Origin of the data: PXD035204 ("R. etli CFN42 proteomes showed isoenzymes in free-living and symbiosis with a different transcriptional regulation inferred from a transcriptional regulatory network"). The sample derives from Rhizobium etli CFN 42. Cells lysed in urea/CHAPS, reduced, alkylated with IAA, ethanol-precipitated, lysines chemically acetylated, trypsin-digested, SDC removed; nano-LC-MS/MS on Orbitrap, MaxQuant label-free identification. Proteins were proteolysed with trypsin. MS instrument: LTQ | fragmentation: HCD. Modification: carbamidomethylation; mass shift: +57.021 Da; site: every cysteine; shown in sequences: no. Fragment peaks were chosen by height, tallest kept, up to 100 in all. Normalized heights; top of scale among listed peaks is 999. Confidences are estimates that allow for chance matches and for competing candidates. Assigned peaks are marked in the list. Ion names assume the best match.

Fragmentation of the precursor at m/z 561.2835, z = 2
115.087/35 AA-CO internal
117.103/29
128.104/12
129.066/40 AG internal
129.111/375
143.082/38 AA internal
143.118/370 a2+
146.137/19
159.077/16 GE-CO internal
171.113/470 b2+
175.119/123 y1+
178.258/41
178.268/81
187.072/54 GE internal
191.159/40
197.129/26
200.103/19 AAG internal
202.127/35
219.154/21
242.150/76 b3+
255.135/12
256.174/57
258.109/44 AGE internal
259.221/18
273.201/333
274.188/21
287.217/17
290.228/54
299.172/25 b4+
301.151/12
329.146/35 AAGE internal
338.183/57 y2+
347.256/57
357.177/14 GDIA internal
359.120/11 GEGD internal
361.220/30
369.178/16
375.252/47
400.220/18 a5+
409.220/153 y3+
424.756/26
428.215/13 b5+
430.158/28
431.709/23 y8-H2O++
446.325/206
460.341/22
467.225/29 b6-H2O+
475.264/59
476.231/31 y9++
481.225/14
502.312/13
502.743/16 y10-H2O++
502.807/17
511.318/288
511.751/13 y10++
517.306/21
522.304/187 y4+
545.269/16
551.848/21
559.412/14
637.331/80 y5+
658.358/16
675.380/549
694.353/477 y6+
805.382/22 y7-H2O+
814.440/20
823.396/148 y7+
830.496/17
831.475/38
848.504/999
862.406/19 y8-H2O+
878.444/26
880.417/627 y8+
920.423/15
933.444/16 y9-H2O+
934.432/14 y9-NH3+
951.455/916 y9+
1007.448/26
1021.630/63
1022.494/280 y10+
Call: VAAGEGDIAYR - high, 99%
Modified residues: none; Chemical formula: C48H76N14O17; Theoretical neutral mass: 1120.5513 Da; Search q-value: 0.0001; Order not shown by the fragments: none